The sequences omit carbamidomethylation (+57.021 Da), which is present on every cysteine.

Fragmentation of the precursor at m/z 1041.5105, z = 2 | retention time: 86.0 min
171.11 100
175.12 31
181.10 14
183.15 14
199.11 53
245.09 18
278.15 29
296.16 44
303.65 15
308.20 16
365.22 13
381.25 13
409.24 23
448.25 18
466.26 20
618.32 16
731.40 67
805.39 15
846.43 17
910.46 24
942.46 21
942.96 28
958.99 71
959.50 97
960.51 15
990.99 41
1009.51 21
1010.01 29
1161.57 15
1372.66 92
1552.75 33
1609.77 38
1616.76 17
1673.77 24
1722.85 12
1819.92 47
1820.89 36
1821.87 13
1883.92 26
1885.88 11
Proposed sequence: TPPLGPM(ox)PNSDIDLSNLER [near certain, 99%]
Formula: C88H144N24O32S; Theoretical neutral mass: 2081.0099 Da; Intensity explained: 89%; Backbone bonds with an ion: 11 of 18; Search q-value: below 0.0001; Source protein: Large ribosomal subunit protein mL38 (MRPL38, Q96DV4); Observed mass: 2081.006 Da
Peak identities: 175.12 -> y1 +R; 618.32 -> y5; 731.40 -> y6 +L; 846.43 -> y7 +D; 1161.57 -> y10 +SDI; 1372.66 -> y12 +PN; 1616.76 -> y14 +PM(ox); 1673.77 -> y15 +G; 1883.92 -> y17 +PL; 942.46 -> y17^2; 990.99 -> y18^2 +P; 199.11 -> b2 +TP; 296.16 -> b3 +P; 409.24 -> b4 +L; 466.26 -> b5 +G; 1552.75 -> y14-64; 1609.77 -> y15-64; 1819.92 -> y17-64; 910.46 -> y17-64^2; 958.99 -> y18-64^2; 181.10 -> b2-18; 278.15 -> b3-18; 448.25 -> b5-18; 171.11 -> a2; 381.25 -> a4; 1009.51 -> p-64^2; 245.09 -> int(PM(ox)); 308.20 -> int(PPL); 365.22 -> int(PPLG); 942.96 -> y17^2 M+1; 959.50 -> y18-64^2 M+1; 1010.01 -> p-64^2 M+1

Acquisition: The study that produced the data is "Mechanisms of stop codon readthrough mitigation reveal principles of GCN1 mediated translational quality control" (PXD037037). Species listed for the study: Caenorhabditis elegans and Homo sapiens. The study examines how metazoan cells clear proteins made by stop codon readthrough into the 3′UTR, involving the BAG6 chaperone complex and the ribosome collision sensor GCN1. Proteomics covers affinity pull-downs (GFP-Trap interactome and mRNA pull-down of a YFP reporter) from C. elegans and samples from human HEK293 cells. Proteolysis was carried out with trypsin. Tandem mass spectra were obtained on Q Exactive HF by means of HCD fragmentation.